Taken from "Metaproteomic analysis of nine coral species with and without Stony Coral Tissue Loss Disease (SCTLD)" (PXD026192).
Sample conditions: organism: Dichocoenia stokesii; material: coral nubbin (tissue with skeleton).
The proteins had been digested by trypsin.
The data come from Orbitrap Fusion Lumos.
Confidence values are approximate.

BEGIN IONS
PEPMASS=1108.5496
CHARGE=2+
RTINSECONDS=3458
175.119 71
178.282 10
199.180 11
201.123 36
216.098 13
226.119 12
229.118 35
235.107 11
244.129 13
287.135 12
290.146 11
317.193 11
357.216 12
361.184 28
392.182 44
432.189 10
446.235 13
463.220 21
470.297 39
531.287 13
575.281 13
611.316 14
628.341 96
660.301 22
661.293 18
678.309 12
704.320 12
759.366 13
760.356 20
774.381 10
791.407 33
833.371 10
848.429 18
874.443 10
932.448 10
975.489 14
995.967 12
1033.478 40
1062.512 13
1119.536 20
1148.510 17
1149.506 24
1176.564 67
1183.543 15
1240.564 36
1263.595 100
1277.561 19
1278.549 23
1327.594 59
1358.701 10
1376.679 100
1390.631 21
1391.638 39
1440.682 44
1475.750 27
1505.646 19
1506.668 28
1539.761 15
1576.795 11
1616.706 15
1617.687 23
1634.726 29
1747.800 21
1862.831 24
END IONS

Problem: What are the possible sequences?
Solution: LLKDIQDLEDSLEEEEAAR
Assignment confidence: firm

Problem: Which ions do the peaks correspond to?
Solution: y1 = 175.119, a2 = 199.180, y3 = 317.193, y4 = 446.235, b4 = 470.297, y5 = 575.281, y6 = 704.320, y9 = 1033.478, y10 = 1148.510, y12 = 1390.631, y13 = 1505.646
Likely co-fragmented peptide: DLYANTVLSGGSTM[Oxidation]YPGIADR, 2+, precursor 1109.03. Ions: b2 = 229.118, y2 = 290.146, y3 = 361.184, b3 = 392.182, b4 = 463.220, y5 = 531.287, y6 = 628.341, b6 = 678.309, y7 = 791.407, y11 = 1183.543, y12 = 1240.564, y13 = 1327.594, y14 = 1440.682